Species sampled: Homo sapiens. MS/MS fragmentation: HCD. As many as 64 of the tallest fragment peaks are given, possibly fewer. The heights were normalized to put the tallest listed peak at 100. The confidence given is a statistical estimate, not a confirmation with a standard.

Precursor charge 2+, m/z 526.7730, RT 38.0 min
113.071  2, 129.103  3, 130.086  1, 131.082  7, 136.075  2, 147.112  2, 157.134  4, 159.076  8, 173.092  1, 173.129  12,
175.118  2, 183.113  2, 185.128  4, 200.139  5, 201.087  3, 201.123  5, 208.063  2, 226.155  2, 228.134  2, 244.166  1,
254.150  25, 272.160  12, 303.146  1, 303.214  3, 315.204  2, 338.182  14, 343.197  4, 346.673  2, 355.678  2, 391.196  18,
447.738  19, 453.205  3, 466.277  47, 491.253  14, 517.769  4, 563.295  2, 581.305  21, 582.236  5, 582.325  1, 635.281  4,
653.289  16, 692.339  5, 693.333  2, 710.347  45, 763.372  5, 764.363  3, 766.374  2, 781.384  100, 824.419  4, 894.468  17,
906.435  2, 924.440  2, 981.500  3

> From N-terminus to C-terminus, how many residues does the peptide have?
9 residues in total.

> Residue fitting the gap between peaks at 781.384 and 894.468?
The gap amounts to 113.084; the matching residue is leucine or isoleucine (L/I) at residue mass 113.084.

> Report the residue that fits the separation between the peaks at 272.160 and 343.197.
Gap of 71.037 observed, consistent with residue mass 71.037 for alanine (A).

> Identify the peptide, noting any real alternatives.
ASIAEDYRK
P(correct): 99%

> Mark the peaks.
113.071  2 ?, 129.103  3 y1-H2O, 130.086  1 y1-NH3, 131.082  7 a2, 136.075  2 immonium Y, 147.112  2 y1, 157.134  4 int(IA-CO), 159.076  8 b2, 173.092  1 int(AE-CO), 173.129  12 int(SI-CO),
175.118  2 ?, 183.113  2 int(SI-H2O), 185.128  4 int(IA), 200.139  5 ?, 201.087  3 int(AE), 201.123  5 int(SI), 208.063  2 ?, 226.155  2 ?, 228.134  2 ?, 244.166  1 a3,
254.150  25 b3-H2O, 272.160  12 b3, 303.146  1 ?, 303.214  3 y2, 315.204  2 a4, 338.182  14 ?, 343.197  4 b4, 346.673  2 y5-H2O++, 355.678  2 y5++, 391.196  18 y6++,
447.738  19 y7++, 453.205  3 ?, 466.277  47 y3, 491.253  14 y8++, 517.769  4 p-H2O++, 563.295  2 y4-H2O, 581.305  21 y4, 582.236  5 ?, 582.325  1 ?, 635.281  4 ?,
653.289  16 ?, 692.339  5 y5-H2O, 693.333  2 ?, 710.347  45 y5, 763.372  5 y6-H2O, 764.363  3 y6-NH3, 766.374  2 ?, 781.384  100 y6, 824.419  4 ?, 894.468  17 y7,
906.435  2 b8, 924.440  2 ?, 981.500  3 y8

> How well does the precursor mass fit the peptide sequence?
That is an error of +1.5 ppm, since the calculated m/z is 526.7722.